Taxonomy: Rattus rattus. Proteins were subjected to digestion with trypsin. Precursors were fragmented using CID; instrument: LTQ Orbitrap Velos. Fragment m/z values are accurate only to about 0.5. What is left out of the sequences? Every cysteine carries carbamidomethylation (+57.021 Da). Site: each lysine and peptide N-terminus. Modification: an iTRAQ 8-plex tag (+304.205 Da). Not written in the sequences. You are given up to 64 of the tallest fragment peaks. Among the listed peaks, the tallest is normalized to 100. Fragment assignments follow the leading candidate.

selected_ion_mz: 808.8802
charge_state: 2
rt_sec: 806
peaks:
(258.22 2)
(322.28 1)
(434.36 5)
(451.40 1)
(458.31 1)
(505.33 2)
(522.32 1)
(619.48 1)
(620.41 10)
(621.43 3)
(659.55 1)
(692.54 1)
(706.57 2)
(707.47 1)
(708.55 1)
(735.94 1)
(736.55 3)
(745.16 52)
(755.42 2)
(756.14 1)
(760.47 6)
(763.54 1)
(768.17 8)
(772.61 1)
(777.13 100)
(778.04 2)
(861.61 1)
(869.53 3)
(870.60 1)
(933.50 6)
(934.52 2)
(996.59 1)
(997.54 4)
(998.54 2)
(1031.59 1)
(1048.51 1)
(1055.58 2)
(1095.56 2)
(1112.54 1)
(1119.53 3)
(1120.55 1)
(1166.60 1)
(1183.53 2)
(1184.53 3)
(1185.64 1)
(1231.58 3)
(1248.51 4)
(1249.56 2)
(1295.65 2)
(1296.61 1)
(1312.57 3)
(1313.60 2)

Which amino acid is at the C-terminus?
Arginine, R.

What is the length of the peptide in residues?
12 residues.

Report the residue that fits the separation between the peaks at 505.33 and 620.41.
Gap: 115.08 | Match: aspartate (D) | Residue mass: 115.03

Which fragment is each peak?
522.32 = y4, 997.54 = y9, 434.36 = b1 +E, 505.33 = b2 +A, 620.41 = b3 +D, 1095.56 = b8, 1295.65 = b10 +AE, 998.54 = y9 iso1, 1296.61 = b10 iso1

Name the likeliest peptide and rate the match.
1) EADSM(+15.99)AAVAEM(+15.99)R (confident)